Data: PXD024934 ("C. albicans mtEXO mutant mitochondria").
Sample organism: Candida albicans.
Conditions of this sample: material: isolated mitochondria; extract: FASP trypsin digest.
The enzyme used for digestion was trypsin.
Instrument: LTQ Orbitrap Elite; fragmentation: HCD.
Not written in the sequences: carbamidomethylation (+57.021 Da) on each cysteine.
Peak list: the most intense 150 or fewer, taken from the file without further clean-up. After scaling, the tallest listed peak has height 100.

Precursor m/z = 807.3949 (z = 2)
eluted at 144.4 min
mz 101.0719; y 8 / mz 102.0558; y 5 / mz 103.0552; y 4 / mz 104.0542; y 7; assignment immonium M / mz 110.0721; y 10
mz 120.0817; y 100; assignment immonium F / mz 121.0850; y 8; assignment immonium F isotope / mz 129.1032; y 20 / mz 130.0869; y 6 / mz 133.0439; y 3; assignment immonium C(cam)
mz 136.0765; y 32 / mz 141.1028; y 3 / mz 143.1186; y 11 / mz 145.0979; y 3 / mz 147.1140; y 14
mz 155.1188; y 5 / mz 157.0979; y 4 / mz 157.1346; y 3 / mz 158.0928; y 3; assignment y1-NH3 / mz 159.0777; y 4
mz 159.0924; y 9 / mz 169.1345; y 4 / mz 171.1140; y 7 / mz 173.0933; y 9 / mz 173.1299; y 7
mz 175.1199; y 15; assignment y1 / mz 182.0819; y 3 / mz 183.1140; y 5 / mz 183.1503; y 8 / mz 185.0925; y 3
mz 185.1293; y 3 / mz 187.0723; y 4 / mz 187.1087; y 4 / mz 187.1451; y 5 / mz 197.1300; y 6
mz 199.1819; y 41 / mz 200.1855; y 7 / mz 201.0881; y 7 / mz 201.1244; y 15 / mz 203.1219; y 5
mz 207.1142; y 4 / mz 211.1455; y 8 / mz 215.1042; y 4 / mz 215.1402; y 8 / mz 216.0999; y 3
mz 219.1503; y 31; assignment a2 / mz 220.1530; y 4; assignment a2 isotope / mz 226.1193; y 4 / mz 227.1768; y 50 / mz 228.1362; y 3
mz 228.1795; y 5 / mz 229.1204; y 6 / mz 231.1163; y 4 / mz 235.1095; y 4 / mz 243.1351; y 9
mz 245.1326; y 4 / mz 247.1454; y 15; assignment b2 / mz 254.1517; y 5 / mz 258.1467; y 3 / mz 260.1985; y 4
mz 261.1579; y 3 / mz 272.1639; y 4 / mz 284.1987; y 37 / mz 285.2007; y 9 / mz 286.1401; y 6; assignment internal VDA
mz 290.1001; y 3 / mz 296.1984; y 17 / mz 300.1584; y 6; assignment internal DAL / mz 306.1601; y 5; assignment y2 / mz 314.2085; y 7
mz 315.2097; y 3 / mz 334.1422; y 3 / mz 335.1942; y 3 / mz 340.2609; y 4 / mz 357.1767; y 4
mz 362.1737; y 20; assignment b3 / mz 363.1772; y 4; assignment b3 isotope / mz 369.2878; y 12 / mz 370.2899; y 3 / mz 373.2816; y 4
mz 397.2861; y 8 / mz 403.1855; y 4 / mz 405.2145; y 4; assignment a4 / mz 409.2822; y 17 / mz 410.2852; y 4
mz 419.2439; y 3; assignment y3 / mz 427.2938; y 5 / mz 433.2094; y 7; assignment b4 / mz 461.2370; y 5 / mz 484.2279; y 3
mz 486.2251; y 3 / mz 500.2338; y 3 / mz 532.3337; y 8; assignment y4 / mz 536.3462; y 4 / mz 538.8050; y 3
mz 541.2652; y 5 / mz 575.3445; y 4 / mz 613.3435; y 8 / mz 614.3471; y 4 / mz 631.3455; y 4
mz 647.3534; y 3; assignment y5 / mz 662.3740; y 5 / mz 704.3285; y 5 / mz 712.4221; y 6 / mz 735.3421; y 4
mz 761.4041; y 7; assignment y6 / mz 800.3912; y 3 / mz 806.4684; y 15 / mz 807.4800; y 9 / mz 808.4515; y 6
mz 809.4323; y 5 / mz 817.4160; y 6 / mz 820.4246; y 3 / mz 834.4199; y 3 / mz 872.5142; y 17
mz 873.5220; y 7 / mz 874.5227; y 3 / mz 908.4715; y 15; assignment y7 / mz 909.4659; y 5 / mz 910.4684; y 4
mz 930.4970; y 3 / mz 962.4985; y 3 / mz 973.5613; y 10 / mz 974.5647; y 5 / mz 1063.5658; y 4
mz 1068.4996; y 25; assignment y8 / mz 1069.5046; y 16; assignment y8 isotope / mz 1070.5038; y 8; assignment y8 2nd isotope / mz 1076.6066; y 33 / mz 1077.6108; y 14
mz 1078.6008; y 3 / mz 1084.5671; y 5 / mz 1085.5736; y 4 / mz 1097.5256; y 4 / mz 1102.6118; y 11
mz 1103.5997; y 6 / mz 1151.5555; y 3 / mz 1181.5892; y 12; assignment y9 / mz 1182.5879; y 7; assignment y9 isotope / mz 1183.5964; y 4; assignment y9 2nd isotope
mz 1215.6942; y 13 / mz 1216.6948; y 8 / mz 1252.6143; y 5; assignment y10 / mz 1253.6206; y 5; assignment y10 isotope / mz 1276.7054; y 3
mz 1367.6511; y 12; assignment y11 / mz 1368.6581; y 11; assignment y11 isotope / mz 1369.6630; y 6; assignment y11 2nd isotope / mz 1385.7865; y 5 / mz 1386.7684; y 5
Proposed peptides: {"FVDALCFNDLIMR": "99%"}
Modifications: only the fixed ones
Chemical formula: C72H112N18O20S2
Calculated mass: 1612.7742 Da
Intensity explained: 31%
Bonds covered: 11 of 12
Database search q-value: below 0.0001
Observed mass: 1612.775 Da
Residues the ladder does not order: F1-V2
Another precursor seems to contribute: ILGIIETPISSDLLK (2+), giving 147.1140 y1, 227.1768 b2, 260.1985 y2, 284.1987 b3, 373.2816 y3, 397.2861 b4, 575.3445 y5, 662.3740 y6, 872.5142 y8, 973.5613 y9, 1102.6118 y10, 1215.6942 y11, 1385.7865 y13